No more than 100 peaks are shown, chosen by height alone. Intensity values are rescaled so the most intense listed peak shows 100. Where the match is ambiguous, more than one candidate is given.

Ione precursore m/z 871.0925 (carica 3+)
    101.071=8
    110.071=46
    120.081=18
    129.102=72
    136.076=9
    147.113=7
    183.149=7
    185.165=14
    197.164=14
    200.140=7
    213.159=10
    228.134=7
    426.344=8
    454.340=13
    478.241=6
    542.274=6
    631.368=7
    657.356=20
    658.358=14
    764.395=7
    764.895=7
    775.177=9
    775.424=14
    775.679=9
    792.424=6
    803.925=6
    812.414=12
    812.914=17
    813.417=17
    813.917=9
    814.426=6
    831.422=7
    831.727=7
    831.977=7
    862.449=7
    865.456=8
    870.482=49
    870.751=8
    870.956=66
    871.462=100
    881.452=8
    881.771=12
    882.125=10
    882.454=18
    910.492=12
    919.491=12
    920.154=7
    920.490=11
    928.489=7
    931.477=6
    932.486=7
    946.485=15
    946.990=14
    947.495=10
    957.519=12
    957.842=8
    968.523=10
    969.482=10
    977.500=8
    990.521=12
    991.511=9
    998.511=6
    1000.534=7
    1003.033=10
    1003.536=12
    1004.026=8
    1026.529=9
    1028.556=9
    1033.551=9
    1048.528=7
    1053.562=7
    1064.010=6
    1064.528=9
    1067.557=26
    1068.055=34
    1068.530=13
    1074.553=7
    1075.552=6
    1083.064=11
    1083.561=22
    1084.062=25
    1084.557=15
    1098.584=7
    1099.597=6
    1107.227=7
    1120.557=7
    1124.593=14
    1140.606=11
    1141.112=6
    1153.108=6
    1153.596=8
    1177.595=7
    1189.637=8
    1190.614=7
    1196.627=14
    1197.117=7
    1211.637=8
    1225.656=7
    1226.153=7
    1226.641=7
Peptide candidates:
1) AWNLC(+71.04)DEKKFDEAMEVLTELR: outside chance
Precursor neutral mass: 2610.256 Da
Peak identities:
120.081  F immonium
990.521  y8
919.491  y15(2+)
1120.557  y18(2+)
1177.595  y19(2+)
1190.614  y10
631.368  y5
1064.010  y17(2+)

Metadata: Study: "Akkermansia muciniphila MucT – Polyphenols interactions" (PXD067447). This one is from Akkermansia muciniphila ATCC BAA-835. Sample details: strain: MucT (ATCC BAA-835); material: cells; medium: basal medium; treatment: vehicle control; time: 12 h. Proteolytic enzyme: trypsin. Spectra were acquired by HCD fragmentation; the instrument was Orbitrap Exploris 480.